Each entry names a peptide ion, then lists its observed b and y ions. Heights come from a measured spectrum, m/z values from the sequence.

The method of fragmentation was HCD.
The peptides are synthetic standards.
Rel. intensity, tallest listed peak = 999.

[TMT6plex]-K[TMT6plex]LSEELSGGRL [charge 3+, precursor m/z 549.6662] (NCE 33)
1060.563=100 [y10]
947.479=200 [y9]
860.447=100 [y8]
731.405=400 [y7]
680.398=300 [b9++]
651.887=200 [b8++]
623.376=300 [b7++]
602.362=300 [y6]
579.860=699 [b6++]
523.318=999 [b5++]
489.278=400 [y5]
458.797=599 [b4++]
402.246=100 [y4]
394.276=300 [b3++]
350.760=300 [b2++]
294.218=400 [b1++]
132.102=200 [y1]

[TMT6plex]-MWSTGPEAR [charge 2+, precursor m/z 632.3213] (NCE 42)
1018.487=80 [b7]
903.432=180 [y8]
889.444=10 [b6]
792.391=380 [b5]
735.370=150 [b4]
717.353=240 [y7]
634.322=220 [b3]
630.321=90 [y6]
547.290=260 [b2]
529.273=160 [y5]
472.251=90 [y4]
361.211=629 [b1]
359.180=10 [y7++]
246.156=999 [y2]
175.119=699 [y1]

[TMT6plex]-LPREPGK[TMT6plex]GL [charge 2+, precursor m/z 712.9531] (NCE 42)
1082.652=260 [y8]
985.599=20 [y7]
879.525=70 [b6]
829.498=150 [y6]
725.451=260 [b4]
700.456=909 [y5]
647.406=90 [b8++]
618.895=60 [b7++]
603.403=80 [y4]
596.408=230 [b3]
546.381=50 [y3]
541.830=340 [y8++]
440.307=30 [b2]
350.731=20 [y5++]
343.254=999 [b1]

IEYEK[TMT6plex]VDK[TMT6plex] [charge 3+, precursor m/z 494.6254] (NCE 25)
684.892=270 [y7++]
620.371=999 [y6++]
590.371=160 [y3]
538.839=210 [y5++]
535.240=20 [b4]
496.287=30 [b6++]
491.303=270 [y2]
474.318=200 [y4++]
446.753=80 [b5++]
406.197=30 [b3]
376.276=150 [y1]
243.134=310 [b2]

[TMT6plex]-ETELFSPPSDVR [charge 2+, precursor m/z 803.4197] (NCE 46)
1017.536=20 [y9]
936.488=30 [b6]
904.452=20 [y8]
849.456=90 [b5]
757.384=30 [y7]
702.387=330 [b4]
670.352=90 [y6]
589.303=589 [b3]
573.299=30 [y5]
460.260=170 [b2]
389.214=20 [y3]
359.213=270 [b1]
274.187=999 [y2]
175.119=509 [y1]

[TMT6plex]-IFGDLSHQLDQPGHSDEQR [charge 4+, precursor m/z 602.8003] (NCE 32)
1355.716=10 [b10]
1281.582=20 [y11]
1168.498=40 [y10]
1053.471=40 [y9]
1033.470=30 [y18++]
999.546=80 [b7]
959.936=20 [y17++]
925.412=370 [y8]
862.487=639 [b6]
828.359=240 [y7]
819.428=280 [b13++]
817.369=50 [y14++]
790.917=30 [b12++]
775.455=300 [b5]
773.853=160 [y13++]
771.338=300 [y6]
745.361=30 [b18+++]
742.391=649 [b11++]
705.324=230 [y12++]
702.674=140 [b17+++]
689.316=30 [y18+++]
678.361=999 [b10++]
662.371=899 [b4]
659.660=110 [b16+++]
641.295=290 [y11++]
634.279=979 [y5]
620.848=250 [b9++]
592.307=150 [b14+++]
584.753=120 [y10++]
564.306=659 [b8++]
547.344=50 [b3]
547.247=220 [y4]
545.249=160 [y14+++]
527.239=100 [y9++]
516.238=410 [y13+++]
500.277=220 [b7++]
490.323=60 [b2]
463.210=539 [y8++]
432.220=240 [y3]
414.683=50 [y7++]
386.173=450 [y6++]
343.254=110 [b1]
303.178=400 [y2]
175.119=120 [y1]

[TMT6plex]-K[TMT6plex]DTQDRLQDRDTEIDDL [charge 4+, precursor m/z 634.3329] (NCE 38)
976.458=130 [y8]
974.448=50 [y16++]
916.935=140 [y15++]
801.743=340 [b16+++]
779.933=140 [b9++]
763.401=300 [b15+++]
744.868=190 [y12++]
725.059=80 [b14+++]
687.364=350 [b13+++]
644.350=90 [b12+++]
610.667=310 [b11+++]
572.325=120 [b10+++]
523.798=609 [b5++]
520.291=549 [b9+++]
481.949=70 [b8+++]
466.284=120 [b4++]
439.263=20 [b7+++]
402.255=80 [b3++]
401.568=210 [b6+++]
362.156=30 [y3]
351.731=999 [b2++]
294.218=130 [b1++]
247.129=280 [y2]
132.102=470 [y1]

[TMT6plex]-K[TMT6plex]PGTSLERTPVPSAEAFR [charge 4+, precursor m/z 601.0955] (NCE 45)
1171.709=30 [b7]
1074.558=160 [y10]
973.510=569 [y9]
940.554=30 [b14++]
929.582=30 [b5]
907.973=210 [y17++]
905.035=50 [b13++]
876.457=80 [y8]
859.447=50 [y16++]
830.936=20 [y15++]
812.993=80 [b11++]
780.412=50 [y14++]
777.389=999 [y7]
743.088=30 [b17+++]
736.896=20 [y13++]
714.932=20 [b9++]
680.336=300 [y6]
670.386=70 [b15+++]
664.409=40 [b8++]
627.372=50 [b14+++]
615.833=70 [y11++]
603.693=110 [b13+++]
593.304=140 [y5]
587.428=320 [b1]
586.358=320 [b7++]
574.682=30 [b12+++]
542.331=90 [b11+++]
522.267=60 [y4]
521.837=280 [b6++]
509.308=30 [b10+++]
476.957=30 [b9+++]
465.295=490 [b5++]
443.275=110 [b8+++]
421.779=140 [b4++]
393.224=500 [y3]
389.198=60 [y7++]
371.255=50 [b3++]
342.744=20 [b2++]
322.187=100 [y2]
297.156=20 [y5++]
294.218=340 [b1++]
175.119=959 [y1]

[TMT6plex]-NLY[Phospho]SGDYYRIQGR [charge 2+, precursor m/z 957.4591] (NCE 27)
1457.621=30 [y11]
1285.534=20 [b8]
1214.591=50 [y10]
1122.471=40 [b7]
1070.538=20 [y8]
959.407=999 [b6]
955.511=939 [y7]
870.403=80 [b12++]
844.380=40 [b5]
841.893=40 [b11++]
792.448=50 [y6]
787.359=50 [b4]
785.856=50 [y12++]
721.321=20 [b9++]
700.327=150 [b3]
629.384=50 [y5]
473.283=150 [y4]
457.297=180 [b2]
360.199=140 [y3]
344.213=270 [b1]
232.140=140 [y2]
175.119=130 [y1]

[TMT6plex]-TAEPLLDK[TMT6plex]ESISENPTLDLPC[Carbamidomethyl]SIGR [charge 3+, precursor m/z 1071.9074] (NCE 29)
1558.753=143 [y14]
1342.678=571 [y12]
1342.212=143 [y22++]
1228.635=285 [y11]
1206.649=428 [b18++]
1123.088=285 [y18++]
993.543=428 [b14++]
969.545=428 [b7]
936.522=285 [b13++]
828.485=143 [b11++]
802.424=999 [y7]
771.943=143 [b10++]
728.427=143 [b9++]
689.340=285 [y6]
531.298=571 [b3]
331.218=143 [b1]
175.119=143 [y1]

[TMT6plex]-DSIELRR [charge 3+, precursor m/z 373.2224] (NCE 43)
674.356=30 [b4]
573.347=20 [y4]
545.313=60 [b3]
444.304=20 [y3]
432.229=360 [b2]
387.235=100 [y6++]
345.197=390 [b1]
343.719=20 [y5++]
331.220=30 [y2]
222.656=210 [y3++]
175.119=999 [y1]
166.114=10 [y2++]

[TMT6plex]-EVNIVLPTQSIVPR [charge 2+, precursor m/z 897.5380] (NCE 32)
1619.957=30 [b13]
1522.904=60 [b12]
1435.863=260 [y13]
1423.836=30 [b11]
1336.795=340 [y12]
1310.752=40 [b10]
1222.752=170 [y11]
1109.668=539 [y10]
1095.661=40 [b8]
1010.599=559 [y9]
800.462=40 [y7]
784.477=999 [b5]
699.415=40 [y6]
685.408=799 [b4]
572.324=779 [b3]
571.356=70 [y5]
484.324=40 [y4]
458.281=529 [b2]
371.240=100 [y3]
359.213=969 [b1]
272.172=370 [y2]
175.119=90 [y1]